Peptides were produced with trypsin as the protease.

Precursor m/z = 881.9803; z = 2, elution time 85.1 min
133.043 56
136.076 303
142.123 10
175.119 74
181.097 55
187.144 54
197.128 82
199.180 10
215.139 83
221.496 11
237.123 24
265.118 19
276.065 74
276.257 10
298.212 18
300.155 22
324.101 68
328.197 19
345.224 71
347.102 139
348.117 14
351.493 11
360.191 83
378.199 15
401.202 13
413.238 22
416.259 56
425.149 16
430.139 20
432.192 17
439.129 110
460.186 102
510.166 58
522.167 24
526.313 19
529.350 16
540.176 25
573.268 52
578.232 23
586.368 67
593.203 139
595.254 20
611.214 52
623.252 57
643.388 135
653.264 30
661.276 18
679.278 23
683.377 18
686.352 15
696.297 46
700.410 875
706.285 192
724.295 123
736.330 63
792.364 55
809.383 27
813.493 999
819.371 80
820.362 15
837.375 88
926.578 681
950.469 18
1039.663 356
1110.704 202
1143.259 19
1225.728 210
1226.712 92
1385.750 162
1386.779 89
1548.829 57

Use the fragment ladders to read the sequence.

Neutral mass 1761.946 Da (precursor m/z 881.9803, 2+).

y ladder from the C-terminus, baseline water + proton = 19.018:
y1 175.119: +156.101 = R
y3 345.224: +170.105 = a gap (could be A + V, or G + L/I, in either order)
y4 416.259: +71.035 = A
y5 529.350: +113.091 = L/I
y6 586.368: +57.018 = G
y7 643.388: +57.020 = G
y8 700.410: +57.022 = G
y9 813.493: +113.083 = L/I
y10 926.578: +113.085 = L/I
y11 1039.663: +113.085 = L/I
y12 1110.704: +71.041 = A
y13 1225.728: +115.024 = D
y14 1385.750: +160.022 = C(+57.02)
y15 1548.829: +163.079 = Y
From the final y ion to the whole peptide (MH+): 214.12 = a gap (could be L/I + T, in either order)

b ions, from the N-terminus, starting at a proton (1.007):
b2 215.139: +214.132 = a gap (could be L/I + T, in either order)
b3 378.199: +163.060 = Y
b5 653.264: +275.065 = a gap (could be C(+57.02) + D, in either order)
b6 724.295: +71.031 = A
b7 837.375: +113.080 = L/I
b8 950.469: +113.094 = L/I

Putting the steps together: <gap 214.132>YC(cam)DALLLGGGLA<gap 170.105>R. This is not a full sequence. L is written for L/I.

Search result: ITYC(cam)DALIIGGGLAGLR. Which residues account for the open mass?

Gap 214.132 -> IT (214.132)
Gap 170.105 -> GL (170.106)
Peptide mass: 1761.945 Da (calculated).

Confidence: almost certain, 99%
Peak annotations: {"133.043": "immonium C(cam)", "136.076": "immonium Y", "175.119": "y1", "187.144": "a2", "197.128": "b2-H2O", "215.139": "b2", "237.123": "int. TY-CO", "265.118": "int. TY", "276.065": "int. C(cam)D", "298.212": "int. ALI", "300.155": "int. DAL", "324.101": "int. YC(cam)", "328.197": "y3-NH3", "345.224": "y3", "347.102": "int. C(cam)DA", "360.191": "b3-H2O", "378.199": "b3", "413.238": "int. DALI", "416.259": "y4", "425.149": "int. TYC(cam)", "439.129": "int. YC(cam)D", "460.186": "int. C(cam)DAL", "510.166": "int. YC(cam)DA", "529.350": "y5", "540.176": "int. TYC(cam)D", "586.368": "y6", "643.388": "y7", "653.264": "b5", "683.377": "y8-NH3", "696.297": "a6", "700.410": "y8", "706.285": "b6-H2O", "724.295": "b6", "809.383": "a7", "813.493": "y9", "819.371": "b7-H2O", "820.362": "b7-H2O isotope", "837.375": "b7", "926.578": "y10", "950.469": "b8", "1039.663": "y11", "1110.704": "y12", "1225.728": "y13", "1226.712": "y13 isotope", "1385.750": "y14", "1548.829": "y15"}